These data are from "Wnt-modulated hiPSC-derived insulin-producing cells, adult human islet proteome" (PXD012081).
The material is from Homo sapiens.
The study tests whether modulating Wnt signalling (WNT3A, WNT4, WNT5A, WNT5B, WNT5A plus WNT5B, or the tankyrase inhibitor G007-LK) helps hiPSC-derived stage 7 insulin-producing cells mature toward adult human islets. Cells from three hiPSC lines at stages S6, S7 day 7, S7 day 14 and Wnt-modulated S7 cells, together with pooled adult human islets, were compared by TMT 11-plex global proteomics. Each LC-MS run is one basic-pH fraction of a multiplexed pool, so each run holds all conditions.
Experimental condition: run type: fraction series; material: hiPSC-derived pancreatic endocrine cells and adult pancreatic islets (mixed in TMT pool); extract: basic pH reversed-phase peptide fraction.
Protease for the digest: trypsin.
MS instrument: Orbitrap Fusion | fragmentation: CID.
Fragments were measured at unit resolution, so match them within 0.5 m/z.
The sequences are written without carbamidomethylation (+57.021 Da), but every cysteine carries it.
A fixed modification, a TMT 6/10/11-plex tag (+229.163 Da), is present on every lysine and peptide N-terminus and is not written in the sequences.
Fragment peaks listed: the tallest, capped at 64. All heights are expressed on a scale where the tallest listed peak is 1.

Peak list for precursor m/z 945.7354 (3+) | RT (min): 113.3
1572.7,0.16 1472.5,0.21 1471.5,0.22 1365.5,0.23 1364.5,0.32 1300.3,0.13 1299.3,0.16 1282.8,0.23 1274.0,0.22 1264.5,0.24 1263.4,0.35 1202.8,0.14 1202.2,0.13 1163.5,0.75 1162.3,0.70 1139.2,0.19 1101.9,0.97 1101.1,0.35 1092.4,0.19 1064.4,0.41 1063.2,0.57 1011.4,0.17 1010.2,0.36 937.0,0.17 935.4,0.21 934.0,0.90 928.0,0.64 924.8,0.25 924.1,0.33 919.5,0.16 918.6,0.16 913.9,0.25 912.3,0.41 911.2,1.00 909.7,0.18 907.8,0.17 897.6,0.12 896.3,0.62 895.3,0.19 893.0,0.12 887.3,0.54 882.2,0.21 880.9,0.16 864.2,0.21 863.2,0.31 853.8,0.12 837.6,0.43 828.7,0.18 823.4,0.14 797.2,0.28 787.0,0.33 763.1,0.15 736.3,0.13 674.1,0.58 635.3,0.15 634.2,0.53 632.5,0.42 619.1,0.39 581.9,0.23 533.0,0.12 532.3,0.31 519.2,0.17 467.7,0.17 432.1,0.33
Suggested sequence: CDNPFAEVTTN(deam)GCEVNYDSCPR
Probability correct: 55%
Alternatives: CDNPFAEVTTNGCEVN(deam)YDSCPR - 30%
The site of the modification is ambiguous.
Protein: Cadherin EGF LAG seven-pass G-type receptor 2 (CELSR2, Q9HCU4); Residues: 1957-1978
Fragment matches, taking the likeliest candidate:
m/z 432.1: y3
m/z 519.2: y4
m/z 634.2: y5
m/z 797.2: y6
m/z 911.2: y7
m/z 1010.2: y8
m/z 1139.2: y9
m/z 1299.3: y10
m/z 1471.5: y12
m/z 736.3: y12++
m/z 1572.7: y13
m/z 787.0: y13++
m/z 837.6: y14++
m/z 887.3: y15++
m/z 619.1: b3
m/z 863.2: b5
m/z 467.7: b6++
m/z 1063.2: b7
m/z 1162.3: b8
m/z 1263.4: b9
m/z 1364.5: b10
m/z 1101.9: b17++
m/z 1202.8: b19++
m/z 1282.8: b20++
m/z 1092.4: b17-H2O++
m/z 635.3: y5 13C
m/z 864.2: b5 13C
m/z 912.3: y7 13C
m/z 1011.4: y8 13C
m/z 1064.4: b7 13C
m/z 1264.5: b9 13C
m/z 1300.3: y10 13C
m/z 1365.5: b10 13C
m/z 1472.5: y12 13C